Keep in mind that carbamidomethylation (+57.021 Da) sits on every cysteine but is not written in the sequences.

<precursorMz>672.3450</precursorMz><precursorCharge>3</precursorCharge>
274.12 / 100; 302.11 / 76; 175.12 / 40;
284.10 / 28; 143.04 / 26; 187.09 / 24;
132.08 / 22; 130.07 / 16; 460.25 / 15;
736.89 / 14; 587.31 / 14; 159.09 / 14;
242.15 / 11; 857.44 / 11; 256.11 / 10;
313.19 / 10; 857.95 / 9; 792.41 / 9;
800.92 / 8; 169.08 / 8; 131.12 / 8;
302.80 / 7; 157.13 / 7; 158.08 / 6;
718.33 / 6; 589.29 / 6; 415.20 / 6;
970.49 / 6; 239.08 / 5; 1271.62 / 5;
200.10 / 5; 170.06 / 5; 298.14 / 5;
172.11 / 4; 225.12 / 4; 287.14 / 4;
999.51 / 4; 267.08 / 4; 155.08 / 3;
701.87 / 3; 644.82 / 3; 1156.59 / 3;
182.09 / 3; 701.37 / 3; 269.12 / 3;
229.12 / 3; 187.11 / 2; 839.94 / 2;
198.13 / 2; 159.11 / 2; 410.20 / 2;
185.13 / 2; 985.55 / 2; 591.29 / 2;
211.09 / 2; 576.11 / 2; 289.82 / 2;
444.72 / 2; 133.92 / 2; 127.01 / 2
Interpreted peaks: 175.12 = y1, 460.25 = y4, 589.29 = y5, 718.33 = y6, 587.31 = y10 2+, 644.82 = y11 2+, 701.37 = y12 2+, 736.89 = y13 2+, 800.92 = y14 2+, 302.11 = b2, 415.20 = b3, 287.14 = y2-NH3, 970.49 = y8-NH3, 1156.59 = y10-NH3, 1271.62 = y11-NH3, 792.41 = y14-NH3 2+, 284.10 = b2-H2O, 274.12 = a2, 157.13 = internal AI-CO, 159.11 = internal SV-CO, 172.11 = internal QA-CO, 185.13 = internal AI, 187.11 = internal SV, 200.10 = internal QA, 229.12 = internal ID, 242.15 = internal LQ, 313.19 = internal LQA, 159.09 = imm. W
Candidates: {"DWLQAIDSVIREEGVER": 0.99}
Formula: C87H139N25O30
Species: Proteus mirabilis
Precursor neutral mass: 2014.013 Da

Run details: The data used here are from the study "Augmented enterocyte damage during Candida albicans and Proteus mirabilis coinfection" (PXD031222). Organisms in this study: Candida albicans and Proteus mirabilis HI4320. The sample: strain: HI4320; medium: KBM cell culture medium; treatment: none (unconditioned medium); time: 5 h. Protease: trypsin. Acquired on Q Exactive HF.